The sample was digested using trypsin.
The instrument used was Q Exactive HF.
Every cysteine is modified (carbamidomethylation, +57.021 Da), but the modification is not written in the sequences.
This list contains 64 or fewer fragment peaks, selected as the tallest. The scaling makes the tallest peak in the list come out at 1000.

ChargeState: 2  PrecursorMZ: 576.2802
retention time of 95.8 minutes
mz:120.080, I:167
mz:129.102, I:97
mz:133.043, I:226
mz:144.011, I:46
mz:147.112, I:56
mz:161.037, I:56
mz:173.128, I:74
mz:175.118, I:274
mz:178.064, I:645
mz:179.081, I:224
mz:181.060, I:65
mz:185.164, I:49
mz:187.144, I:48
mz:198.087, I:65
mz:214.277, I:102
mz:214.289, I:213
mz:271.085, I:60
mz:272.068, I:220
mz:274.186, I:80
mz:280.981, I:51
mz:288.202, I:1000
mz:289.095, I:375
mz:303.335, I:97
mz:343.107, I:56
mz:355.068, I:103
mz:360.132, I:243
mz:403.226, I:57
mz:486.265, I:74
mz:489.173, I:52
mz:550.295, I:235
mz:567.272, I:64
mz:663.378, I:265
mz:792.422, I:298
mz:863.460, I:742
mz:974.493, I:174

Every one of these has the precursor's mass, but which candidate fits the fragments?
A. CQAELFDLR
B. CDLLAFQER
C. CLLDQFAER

(A)
The matched b and y ions number 10 for A, 1 for B and 1 for C.

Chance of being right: 0.99
Peak identities: {"imm(F)": 120.080, "a1": 133.043, "y1": 175.118, "b2-H2O": 271.085, "b2-NH3": 272.068, "y2": 288.202, "b2": 289.095, "b3-NH3": 343.107, "b3": 360.132, "y3": 403.226, "b4": 489.173, "y4": 550.295, "precursor-H2O++": 567.272, "y5": 663.378, "y6": 792.422, "y7": 863.460, "y8-NH3": 974.493}